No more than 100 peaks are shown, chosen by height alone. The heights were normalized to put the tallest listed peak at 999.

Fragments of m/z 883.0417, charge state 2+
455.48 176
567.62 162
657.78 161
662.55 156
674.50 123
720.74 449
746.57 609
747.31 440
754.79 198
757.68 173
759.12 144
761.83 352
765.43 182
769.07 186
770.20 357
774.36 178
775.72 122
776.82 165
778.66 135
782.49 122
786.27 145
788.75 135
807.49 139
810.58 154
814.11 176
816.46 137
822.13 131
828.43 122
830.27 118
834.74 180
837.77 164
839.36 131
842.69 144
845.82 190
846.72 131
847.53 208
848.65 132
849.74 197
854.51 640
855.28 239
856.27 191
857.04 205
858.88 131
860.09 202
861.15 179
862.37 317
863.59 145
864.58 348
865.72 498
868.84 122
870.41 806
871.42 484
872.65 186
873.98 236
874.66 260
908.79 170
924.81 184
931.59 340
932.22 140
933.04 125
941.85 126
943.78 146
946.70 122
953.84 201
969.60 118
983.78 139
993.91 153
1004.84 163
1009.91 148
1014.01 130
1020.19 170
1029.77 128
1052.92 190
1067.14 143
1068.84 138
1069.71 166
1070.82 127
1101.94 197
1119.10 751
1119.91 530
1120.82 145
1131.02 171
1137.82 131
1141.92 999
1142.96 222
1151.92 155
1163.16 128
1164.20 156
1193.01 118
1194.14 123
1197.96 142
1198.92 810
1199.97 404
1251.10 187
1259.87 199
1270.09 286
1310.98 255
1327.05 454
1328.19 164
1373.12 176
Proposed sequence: LLVLGAGPIGLVTMLAAR (0.99)
Modifications: none
Chemical formula: C81H145N21O20S
Error: -0.4 ppm
Bond coverage: 9 of 17
Observed mass: 1764.069 Da
Order not shown by the fragments: P8-I9, G10-L11, T13-R18
Fragment assignments: 567.62 b6 | 662.55 y6 | 720.74 y15 2+ | 761.83 y7 | 770.20 y16 2+ | 834.74 b9 | 931.59 y9 | 1004.84 b11 | 1141.92 y11 | 1142.96 y11 isotope | 1198.92 y12 | 1199.97 y12 isotope | 1270.09 y13 | 1327.05 y14 | 1328.19 y14 isotope

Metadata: Taxonomy: Selaginella moellendorffii. The sample was digested using trypsin. Note that the instrument was Orbitrap Fusion Lumos. Expect fragment mass errors of up to 0.5 m/z.